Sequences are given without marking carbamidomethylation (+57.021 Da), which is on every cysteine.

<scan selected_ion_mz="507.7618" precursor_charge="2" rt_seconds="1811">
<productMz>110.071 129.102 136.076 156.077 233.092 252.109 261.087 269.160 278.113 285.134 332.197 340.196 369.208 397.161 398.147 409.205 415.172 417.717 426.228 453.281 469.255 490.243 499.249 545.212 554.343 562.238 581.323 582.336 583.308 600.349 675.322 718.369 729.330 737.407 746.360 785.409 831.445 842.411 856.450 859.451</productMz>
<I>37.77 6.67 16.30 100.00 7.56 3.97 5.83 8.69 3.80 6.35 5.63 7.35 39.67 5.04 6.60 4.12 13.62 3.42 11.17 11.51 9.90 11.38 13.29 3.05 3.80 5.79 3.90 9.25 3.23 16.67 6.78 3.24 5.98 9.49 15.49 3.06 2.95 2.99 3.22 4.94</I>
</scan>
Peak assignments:
110.071,immonium H
136.076,immonium Y
156.077,y1
252.109,internal-NH
261.087,b2-NH3
269.160,y2
278.113,b2
285.134,internal-HF
332.197,internal-FLA
340.196,y3
369.208,y6++
397.161,b3-H2O
398.147,b3-NH3
415.172,b3
417.717,y7-NH3++
426.228,y7++
453.281,y4
469.255,internal-HFLA
499.249,p-NH3++
545.212,b4-NH3
562.238,b4
600.349,y5
675.322,b5
718.369,a6
729.330,b6-NH3
737.407,y6
746.360,b6
831.445,a7
842.411,b7-NH3
859.451,b7
Putative peptide: YNHFLAIH
Confidence in the match: 0.99
Cleavages seen: 7 of 7
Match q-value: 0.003
Neutral mass: 1013.509 Da
Order not fixed by the main ion series: none

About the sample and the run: Precursors were fragmented using HCD; instrument: Orbitrap Fusion ETD. Source: synthetic peptides.